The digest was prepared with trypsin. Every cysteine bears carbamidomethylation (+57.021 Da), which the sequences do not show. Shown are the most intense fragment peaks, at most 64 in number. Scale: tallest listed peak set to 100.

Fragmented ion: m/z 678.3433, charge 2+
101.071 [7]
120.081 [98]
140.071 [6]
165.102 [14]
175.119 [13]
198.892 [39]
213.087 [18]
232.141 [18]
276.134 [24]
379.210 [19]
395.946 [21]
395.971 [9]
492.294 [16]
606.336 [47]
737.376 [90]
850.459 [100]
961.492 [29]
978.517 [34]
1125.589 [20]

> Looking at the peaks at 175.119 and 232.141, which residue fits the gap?
A gap of 57.022 fits glycine (G), residue mass 57.021.

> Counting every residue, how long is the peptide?
Its length is 11 residues.

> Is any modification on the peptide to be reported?
None.

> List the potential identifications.
ETFQLMNLFGR, 0.99

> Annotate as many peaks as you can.
101.071	immonium Q
120.081	immonium F
175.119	y1
213.087	b2-H2O
232.141	y2
276.134	FQ internal
379.210	y3
492.294	y4
606.336	y5
737.376	y6
850.459	y7
961.492	y8-NH3
978.517	y8
1125.589	y9

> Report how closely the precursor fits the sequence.
The calculated m/z comes out at 678.3425, for an error of +1.2 ppm.

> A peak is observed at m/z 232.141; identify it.
The ion observed at m/z 232.141 is y2. It represents the last 2 residues (GR), charge 1+.

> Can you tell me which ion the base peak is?
The ion y7 accounts for m/z 850.459: the last 7 residues (LMNLFGR), charge 1+.

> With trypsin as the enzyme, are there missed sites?
Zero missed sites.